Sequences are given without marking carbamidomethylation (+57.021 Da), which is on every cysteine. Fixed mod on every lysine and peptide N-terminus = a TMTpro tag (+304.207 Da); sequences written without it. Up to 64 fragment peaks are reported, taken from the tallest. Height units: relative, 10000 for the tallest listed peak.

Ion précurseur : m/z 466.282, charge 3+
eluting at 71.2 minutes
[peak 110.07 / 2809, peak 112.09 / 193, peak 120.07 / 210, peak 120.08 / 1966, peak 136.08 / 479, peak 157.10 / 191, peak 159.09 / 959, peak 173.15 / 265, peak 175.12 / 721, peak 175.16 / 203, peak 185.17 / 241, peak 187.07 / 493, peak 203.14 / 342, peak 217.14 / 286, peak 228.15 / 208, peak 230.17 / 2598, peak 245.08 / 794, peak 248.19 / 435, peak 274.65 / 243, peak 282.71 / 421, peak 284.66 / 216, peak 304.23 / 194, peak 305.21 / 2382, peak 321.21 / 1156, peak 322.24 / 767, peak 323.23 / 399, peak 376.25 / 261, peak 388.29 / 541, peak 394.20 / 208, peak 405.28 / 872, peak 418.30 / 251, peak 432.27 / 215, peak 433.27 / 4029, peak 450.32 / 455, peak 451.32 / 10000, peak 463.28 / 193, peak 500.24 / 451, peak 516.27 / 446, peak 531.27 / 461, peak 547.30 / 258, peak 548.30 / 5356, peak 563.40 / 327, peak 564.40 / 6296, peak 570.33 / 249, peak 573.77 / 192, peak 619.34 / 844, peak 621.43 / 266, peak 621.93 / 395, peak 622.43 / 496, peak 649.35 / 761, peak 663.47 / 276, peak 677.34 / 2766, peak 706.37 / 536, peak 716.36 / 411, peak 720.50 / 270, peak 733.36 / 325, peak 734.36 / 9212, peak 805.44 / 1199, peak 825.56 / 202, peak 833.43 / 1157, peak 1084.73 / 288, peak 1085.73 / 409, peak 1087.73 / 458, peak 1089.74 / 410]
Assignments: y1 (451.32), b4 (734.36), y2 (564.40), b2 (548.30), b1 (433.27), b3 (677.34), whole tag (305.21), a5 (805.44), b5 (833.43), a1 (405.28), int(DE) (245.08), a3 (649.35), a4 (706.37), int(EG) (187.07), b2-NH3 (531.27), y2 2+ (282.71), b4-H2O (716.36), y3 (663.47), y4 (720.50), int(GV) (157.10)
Candidate: QDEGVLK
How sure: very strong
Mods: only the fixed ones | Molecular formula: C49[13C]14H107N11[15N]4O19 | Share of listed intensity explained: 68% | Bonds covered: 6 of 6 | Protein: Peptidyl-prolyl cis-trans isomerase FKBP4 (FKBP4, Q02790) | Position in protein: 29-35 | Protein's organism: Homo sapiens | Stretches of unproven order: none

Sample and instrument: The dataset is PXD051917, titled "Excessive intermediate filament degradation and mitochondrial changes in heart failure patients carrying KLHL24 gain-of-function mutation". Species: Homo sapiens. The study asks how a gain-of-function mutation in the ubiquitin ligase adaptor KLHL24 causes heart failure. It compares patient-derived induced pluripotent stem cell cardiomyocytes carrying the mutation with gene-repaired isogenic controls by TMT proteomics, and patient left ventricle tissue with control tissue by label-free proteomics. Digestion was done with trypsin. Recorded with HCD fragmentation (instrument: Orbitrap Exploris 480).